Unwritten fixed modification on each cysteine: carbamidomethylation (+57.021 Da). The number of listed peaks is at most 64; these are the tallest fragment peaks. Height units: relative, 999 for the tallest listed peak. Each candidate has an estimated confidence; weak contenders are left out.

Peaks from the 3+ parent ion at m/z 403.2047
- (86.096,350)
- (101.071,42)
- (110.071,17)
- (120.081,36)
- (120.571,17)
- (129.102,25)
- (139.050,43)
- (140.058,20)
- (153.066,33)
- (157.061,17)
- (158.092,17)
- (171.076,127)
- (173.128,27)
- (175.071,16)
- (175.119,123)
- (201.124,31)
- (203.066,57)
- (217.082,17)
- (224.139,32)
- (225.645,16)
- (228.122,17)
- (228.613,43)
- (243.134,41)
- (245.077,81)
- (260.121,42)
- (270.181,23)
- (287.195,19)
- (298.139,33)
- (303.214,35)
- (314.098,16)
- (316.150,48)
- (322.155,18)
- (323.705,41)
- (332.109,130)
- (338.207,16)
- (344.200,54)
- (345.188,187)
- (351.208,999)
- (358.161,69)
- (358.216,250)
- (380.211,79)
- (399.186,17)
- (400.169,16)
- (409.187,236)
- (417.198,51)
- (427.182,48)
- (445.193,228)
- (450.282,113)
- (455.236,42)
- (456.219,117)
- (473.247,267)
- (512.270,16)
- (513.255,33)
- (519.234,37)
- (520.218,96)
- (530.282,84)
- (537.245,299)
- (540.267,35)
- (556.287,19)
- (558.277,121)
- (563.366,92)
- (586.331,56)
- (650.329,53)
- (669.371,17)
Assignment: LSDELLQSM[Oxidation]R
Posterior probability: 99%
Close rivals: none
Precursor mass error: +0.7 ppm | Share of listed intensity explained: 51% | Backbone bonds with an ion: 8 of 9 | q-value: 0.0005 | Source protein: Chromosome condensation protein dpy-27 (dpy-27, P48996) | Residues: 494-503 | Protein's organism: Caenorhabditis elegans
Peak labels: 86.096 is immonium L/I | 101.071 is immonium Q | 153.066 is y2-NH3++ | 158.092 is y1-NH3+ | 173.128 is a2+ | 175.119 is y1+ | 201.124 is b2+ | 260.121 is y4-H2O++ | 298.139 is b3-H2O+ | 314.098 is int(SDE-H2O) | 316.150 is b3+ | 322.155 is y2+ | 332.109 is int(SDE) | 345.188 is y3-CH4SO+ | 358.161 is int(DEL) | 409.187 is y3+ | 417.198 is a4+ | 427.182 is b4-H2O+ | 445.193 is b4+ | 473.247 is y4-CH4SO+ | 519.234 is y4-H2O+ | 520.218 is y4-NH3+ | 530.282 is a5+ | 537.245 is y4+ | 540.267 is b5-H2O+ | 558.277 is b5+ | 586.331 is y5-CH4SO+ | 650.329 is y5+

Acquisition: The origin of the sample is Caenorhabditis elegans. Digestion enzyme: trypsin. The instrument in this experiment was Orbitrap Ascend.